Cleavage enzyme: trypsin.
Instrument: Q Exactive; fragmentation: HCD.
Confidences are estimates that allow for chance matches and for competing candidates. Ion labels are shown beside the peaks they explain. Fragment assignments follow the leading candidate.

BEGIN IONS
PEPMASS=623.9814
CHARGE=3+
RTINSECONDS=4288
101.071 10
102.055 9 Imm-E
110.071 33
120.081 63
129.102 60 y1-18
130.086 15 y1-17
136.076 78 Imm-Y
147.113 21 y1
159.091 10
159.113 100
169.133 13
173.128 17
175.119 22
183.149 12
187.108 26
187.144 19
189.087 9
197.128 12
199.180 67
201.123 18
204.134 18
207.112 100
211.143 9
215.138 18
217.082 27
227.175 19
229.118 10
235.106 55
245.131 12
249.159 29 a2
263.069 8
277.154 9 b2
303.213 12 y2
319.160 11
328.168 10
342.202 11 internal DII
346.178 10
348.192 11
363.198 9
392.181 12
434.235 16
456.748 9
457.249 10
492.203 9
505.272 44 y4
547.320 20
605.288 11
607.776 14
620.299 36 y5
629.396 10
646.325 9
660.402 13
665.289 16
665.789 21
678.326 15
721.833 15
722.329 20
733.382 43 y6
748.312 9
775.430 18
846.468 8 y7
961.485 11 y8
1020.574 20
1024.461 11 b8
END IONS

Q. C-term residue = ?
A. The residue is lysine (K).

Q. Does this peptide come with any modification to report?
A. Yes, this peptide has oxidation on M7.

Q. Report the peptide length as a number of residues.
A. A total of 15 residues.

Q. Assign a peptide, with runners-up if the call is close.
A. {"YLKDEIM[+15.9949]DIIDSDRK": "99%"}

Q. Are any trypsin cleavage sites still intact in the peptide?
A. The peptide has 2, after K3 and R14.